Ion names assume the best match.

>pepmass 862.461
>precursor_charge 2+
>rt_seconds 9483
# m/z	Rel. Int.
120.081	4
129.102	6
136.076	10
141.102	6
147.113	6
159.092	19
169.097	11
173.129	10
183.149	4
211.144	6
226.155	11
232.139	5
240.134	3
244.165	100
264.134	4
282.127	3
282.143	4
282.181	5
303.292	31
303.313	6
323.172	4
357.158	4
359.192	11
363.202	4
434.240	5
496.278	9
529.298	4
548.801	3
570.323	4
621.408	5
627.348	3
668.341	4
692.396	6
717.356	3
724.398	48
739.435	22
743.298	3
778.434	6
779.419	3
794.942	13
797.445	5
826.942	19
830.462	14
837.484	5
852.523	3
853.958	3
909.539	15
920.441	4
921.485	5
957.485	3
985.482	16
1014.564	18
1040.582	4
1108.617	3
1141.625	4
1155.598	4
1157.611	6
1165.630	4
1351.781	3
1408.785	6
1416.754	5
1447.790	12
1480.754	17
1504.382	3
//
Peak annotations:
147.11: y1
244.17: y2
359.19: y3
529.30: y5
739.44: y7
852.52: y8
909.54: y9
826.94: y16 2+
169.10: b2
357.16: b4
668.34: b7
985.48: b10
1480.75: b15
129.10: y1-H2O
226.16: y2-H2O
627.35: y12-NH3 2+
794.94: y16-CH4SO 2+
282.13: b3-H2O
921.49: b10-CH4SO
1416.75: b15-CH4SO
141.10: a2
957.49: a10
830.46: p-CH4SO 2+
183.15: int PL-CO
211.14: int PL
282.18: int PLA
496.28: int PLAVD
First choice: APMGPLTM(ox)GLPLAVDPK
Confidence in the match: toss-up, 55%
Next best: APM(ox)GPLTMGLPLAVDPK (toss-up, 45%)
The site of the modification is ambiguous.
From protein: Nuclear receptor corepressor 2 (Ncor2, Q9WU42)

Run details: Taxon: Mus musculus. Conditions of this sample: strain: TSGFP trophoblast stem cell line; material: trophoblast stem cells; genotype: Tbl1x-3xFlag overexpression; treatment: PD0325901; dose: 3 µM; extract: anti-FLAG co-immunoprecipitation of nuclear extract, on-bead digest; method: Q Exactive HF. Proteins were subjected to digestion with trypsin. Fragmentation method: HCD.